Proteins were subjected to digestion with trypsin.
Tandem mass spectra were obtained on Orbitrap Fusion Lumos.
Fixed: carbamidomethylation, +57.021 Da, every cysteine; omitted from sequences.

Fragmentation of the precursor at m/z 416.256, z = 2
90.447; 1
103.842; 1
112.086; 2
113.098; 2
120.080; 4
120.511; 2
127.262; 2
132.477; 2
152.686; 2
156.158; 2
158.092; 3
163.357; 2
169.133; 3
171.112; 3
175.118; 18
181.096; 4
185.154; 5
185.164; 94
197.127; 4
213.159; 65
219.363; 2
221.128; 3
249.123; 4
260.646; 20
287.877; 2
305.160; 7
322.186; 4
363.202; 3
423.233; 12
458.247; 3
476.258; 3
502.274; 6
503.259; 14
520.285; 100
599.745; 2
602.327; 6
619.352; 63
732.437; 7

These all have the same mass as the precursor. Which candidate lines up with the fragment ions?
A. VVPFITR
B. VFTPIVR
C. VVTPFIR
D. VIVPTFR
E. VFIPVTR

Candidate D.

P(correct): 0.99
Peak annotations: 175.118 [y1], 322.186 [y2], 423.233 [y3], 520.285 [y4], 260.646 [y4²⁺], 619.352 [y5], 732.437 [y6], 213.159 [b2], 158.092 [y1-NH3], 305.160 [y2-NH3], 502.274 [y4-H2O], 503.259 [y4-NH3], 602.327 [y5-NH3], 185.164 [a2], 169.133 [internal-VP-CO], 197.127 [internal-VP], 221.128 [internal-TF-CO], 249.123 [internal-TF], 112.086 [immonium R-NH3], 120.080 [immonium F]